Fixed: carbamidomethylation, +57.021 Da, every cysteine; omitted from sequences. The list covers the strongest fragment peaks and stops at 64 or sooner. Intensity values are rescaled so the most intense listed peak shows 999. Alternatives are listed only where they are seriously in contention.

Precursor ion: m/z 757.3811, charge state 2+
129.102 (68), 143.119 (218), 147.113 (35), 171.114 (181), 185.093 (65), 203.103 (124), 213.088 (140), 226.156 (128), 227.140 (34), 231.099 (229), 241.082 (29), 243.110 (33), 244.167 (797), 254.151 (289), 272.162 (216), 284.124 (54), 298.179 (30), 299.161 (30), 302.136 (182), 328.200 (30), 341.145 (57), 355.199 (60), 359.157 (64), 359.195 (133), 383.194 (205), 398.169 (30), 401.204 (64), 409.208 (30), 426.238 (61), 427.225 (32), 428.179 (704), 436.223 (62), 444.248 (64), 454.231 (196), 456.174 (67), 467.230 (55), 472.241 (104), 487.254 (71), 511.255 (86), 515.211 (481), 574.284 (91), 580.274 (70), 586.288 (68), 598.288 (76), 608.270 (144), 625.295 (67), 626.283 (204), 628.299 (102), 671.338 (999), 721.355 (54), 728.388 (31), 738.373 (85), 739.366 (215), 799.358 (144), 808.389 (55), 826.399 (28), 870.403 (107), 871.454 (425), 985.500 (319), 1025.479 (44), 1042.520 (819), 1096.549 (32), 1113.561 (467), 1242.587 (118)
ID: GLTEAGNISPSQDPK, 99%
PTMs: none
Elemental formula: C63H104N18O25
Precursor mass error: +3.7 ppm
Bond coverage: 12 of 14
Protein: Spermatogenesis-associated protein 20 (SPATA20, Q8TB22)
Protein positions: 434-448
Observed mass: 1512.748 Da
Fragment ions:
mz,ion
671.338,y6+
1042.520,y10+
244.167,y2+
428.179,int. PSQD
1113.561,y11+
871.454,y8+
985.500,y9+
254.151,b3-H2O+
231.099,int. TE
143.119,a2+
272.162,b3+
739.366,b8-NH3+
383.194,b4-H2O+
626.283,b7-NH3+
454.231,b5-H2O+
302.136,int. TEA
171.114,b2+
213.088,int. DP
359.195,y3+
226.156,y2-H2O+
203.103,int. TE-CO
1242.587,y12+
472.241,b5+
574.284,y5+
511.255,b6-H2O+
738.373,b8-H2O+
487.254,y4+
129.102,y1-H2O+
625.295,b7-H2O+
185.093,int. SP
444.248,a5+
359.157,int. TEAG
401.204,b4+
341.145,int. QDP
284.124,int. TEA-H2O
147.113,y1+
227.140,y2-NH3+
243.110,int. AGN
427.225,y8-H2O++
298.179,int. ISP
826.399,b9-NH3+

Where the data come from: The sample derives from Homo sapiens. Note that fragmentation was by HCD.